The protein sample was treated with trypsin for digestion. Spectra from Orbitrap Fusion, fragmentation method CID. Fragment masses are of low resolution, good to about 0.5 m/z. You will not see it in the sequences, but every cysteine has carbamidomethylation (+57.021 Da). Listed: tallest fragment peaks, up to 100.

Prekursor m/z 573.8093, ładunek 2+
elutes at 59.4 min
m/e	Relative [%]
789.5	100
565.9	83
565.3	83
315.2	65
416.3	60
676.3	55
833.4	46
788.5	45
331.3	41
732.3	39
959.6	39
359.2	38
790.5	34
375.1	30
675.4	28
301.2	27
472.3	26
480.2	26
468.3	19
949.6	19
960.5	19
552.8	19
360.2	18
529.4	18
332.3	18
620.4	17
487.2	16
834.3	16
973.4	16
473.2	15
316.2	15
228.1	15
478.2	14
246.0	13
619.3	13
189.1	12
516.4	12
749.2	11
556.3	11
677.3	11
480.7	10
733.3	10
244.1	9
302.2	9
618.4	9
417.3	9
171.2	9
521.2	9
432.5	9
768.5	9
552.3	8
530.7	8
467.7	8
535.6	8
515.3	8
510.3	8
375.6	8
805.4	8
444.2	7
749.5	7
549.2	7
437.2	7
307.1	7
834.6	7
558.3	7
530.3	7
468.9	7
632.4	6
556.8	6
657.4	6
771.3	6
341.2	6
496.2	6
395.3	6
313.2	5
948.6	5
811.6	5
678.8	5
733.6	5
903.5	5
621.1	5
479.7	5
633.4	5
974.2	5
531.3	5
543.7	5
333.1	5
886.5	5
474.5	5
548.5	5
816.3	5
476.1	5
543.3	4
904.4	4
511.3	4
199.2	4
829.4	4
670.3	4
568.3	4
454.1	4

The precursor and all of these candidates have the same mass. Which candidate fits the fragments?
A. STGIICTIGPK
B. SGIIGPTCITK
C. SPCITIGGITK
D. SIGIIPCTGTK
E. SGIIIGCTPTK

Answer A: STGIICTIGPK.

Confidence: near certain, 99%
Fragment ions: 171.2 (b2-H2O) | 189.1 (b2) | 228.1 (b3-H2O) | 244.1 (y2) | 246.0 (b3) | 301.2 (y3) | 331.3 (a4) | 341.2 (b4-H2O) | 359.2 (b4) | 472.3 (b5) | 515.3 (y5) | 632.4 (b6) | 657.4 (y6-H2O) | 675.4 (y6) | 788.5 (y7) | 903.5 (b9)